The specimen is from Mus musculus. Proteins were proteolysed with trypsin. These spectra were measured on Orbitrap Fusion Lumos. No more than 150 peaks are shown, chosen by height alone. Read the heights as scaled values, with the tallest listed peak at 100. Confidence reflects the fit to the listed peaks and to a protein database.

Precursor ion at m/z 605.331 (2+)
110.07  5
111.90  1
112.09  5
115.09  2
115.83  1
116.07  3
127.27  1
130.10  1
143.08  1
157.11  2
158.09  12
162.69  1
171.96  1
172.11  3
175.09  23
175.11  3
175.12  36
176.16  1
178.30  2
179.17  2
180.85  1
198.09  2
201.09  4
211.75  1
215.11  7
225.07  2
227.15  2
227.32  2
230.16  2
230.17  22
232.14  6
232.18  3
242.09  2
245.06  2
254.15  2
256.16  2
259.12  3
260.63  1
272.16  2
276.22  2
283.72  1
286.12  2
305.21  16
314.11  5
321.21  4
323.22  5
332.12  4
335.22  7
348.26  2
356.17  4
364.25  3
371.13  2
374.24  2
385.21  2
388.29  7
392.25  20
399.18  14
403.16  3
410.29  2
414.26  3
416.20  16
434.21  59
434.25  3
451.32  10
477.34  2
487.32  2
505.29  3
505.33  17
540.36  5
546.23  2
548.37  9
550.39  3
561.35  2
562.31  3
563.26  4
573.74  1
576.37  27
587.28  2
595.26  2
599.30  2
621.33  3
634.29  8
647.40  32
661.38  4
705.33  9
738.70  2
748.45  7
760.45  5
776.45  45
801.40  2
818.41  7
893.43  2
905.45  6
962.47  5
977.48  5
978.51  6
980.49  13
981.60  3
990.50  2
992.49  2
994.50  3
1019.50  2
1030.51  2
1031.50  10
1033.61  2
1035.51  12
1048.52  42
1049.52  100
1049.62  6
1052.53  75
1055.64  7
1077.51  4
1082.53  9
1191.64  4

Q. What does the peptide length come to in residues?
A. It has 8 residues.

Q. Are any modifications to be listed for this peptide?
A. Yes, this peptide has a TMTpro tag on the N-terminus and oxidation on W6.

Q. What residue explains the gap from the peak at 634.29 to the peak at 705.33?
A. The step is 71.04; alanine (A) has residue mass 71.04 and matches it.

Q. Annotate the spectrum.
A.
  175.12 y1
  232.14 y2
  434.21 y3
  563.26 y4
  634.29 y5
  705.33 y6
  818.41 y7
  392.25 b1
  505.33 b2
  576.37 b3
  647.40 b4
  776.45 b5
  157.11 y1-H2O
  158.09 y1-NH3
  215.11 y2-NH3
  416.20 y3-H2O
  546.23 y4-NH3
  487.32 b2-H2O
  364.25 a1
  477.34 a2
  548.37 a3
  748.45 a5
  256.16 int(LAA)
  385.21 int(LAAE)
  403.16 int(AEW[Oxidation])
  112.09 immonium R-NH3
  305.21 whole tag

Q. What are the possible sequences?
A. [TMTpro]-SLAAEW[Oxidation]GR
Match confidence: 90%

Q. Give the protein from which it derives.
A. 2,4-dienoyl-CoA reductase [(3E)-enoyl-CoA-producing], mitochondrial (Decr1, Q9CQ62), residues 223 to 230.

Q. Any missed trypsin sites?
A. None were missed.